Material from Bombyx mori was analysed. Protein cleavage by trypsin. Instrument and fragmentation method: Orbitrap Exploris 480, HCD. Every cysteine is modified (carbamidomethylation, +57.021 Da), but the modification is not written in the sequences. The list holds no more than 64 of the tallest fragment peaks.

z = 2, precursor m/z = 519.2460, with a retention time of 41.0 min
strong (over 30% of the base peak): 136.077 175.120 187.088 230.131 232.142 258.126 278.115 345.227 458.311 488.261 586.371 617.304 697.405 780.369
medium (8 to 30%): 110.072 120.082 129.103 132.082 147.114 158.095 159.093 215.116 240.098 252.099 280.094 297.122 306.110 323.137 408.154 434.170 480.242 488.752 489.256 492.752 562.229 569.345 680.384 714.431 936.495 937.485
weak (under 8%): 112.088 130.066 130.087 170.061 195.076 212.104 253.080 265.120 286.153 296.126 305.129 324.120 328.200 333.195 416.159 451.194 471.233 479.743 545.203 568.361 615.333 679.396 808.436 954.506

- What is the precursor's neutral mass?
  In daltons, 1036.477, from (m/z − 1.00728) × 2.

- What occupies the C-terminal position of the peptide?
  R (arginine).

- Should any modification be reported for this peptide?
  No modification to report.

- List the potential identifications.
    AWYEGQQR (0.98)

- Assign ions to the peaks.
  - immonium R-NH3, 112.088
- immonium Y, 136.077
- y1-NH3, 158.095
- immonium W, 159.093
- y1, 175.120
- a2, 230.131
- b2, 258.126
- y2-NH3, 286.153
- y4-NH3, 471.233
- y4, 488.261
- y5, 617.304
- y6, 780.369